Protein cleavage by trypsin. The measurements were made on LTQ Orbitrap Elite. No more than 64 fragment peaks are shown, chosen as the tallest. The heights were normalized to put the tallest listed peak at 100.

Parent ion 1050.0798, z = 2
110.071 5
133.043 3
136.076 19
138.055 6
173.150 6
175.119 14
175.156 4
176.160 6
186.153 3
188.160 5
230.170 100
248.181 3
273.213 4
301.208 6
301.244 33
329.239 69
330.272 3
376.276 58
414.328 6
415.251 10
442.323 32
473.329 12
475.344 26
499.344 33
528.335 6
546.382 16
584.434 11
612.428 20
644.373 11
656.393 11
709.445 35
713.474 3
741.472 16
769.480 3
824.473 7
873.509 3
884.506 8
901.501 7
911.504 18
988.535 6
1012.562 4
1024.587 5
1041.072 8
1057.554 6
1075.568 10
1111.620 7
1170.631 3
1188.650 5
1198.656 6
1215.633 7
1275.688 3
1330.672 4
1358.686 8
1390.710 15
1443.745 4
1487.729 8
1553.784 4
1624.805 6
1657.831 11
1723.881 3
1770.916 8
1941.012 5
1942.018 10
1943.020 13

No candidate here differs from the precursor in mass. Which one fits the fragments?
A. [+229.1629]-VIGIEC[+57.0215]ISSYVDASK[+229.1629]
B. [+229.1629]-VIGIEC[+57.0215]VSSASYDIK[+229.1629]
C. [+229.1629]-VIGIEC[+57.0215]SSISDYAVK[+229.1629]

The answer is C. Ion matches (b and y): 15 for A, 14 for B and 27 for C.

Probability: 99%
Annotated peaks:
ion	m/z
y1	376.276
y2	475.344
y3	546.382
y4	709.445
y5	824.473
y6	911.504
y7	1024.587
y8	1111.620
y9	1198.656
y10	1358.686
y11	1487.729
y13	1657.831
y14	1770.916
b1	329.239
b2	442.323
b3	499.344
b4	612.428
b5	741.472
b6	901.501
b7	988.535
b8	1075.568
b9	1188.650
b10	1275.688
b11	1390.710
b12	1553.784
b13	1624.805
b14	1723.881
b8-H2O	1057.554
b9-H2O	1170.631
a1	301.244
a2	414.328
a4	584.434
a5	713.474
a6	873.509
parent-H2O 2+	1041.072
imm. C(cam)	133.043
imm. Y	136.076
tag ion	230.170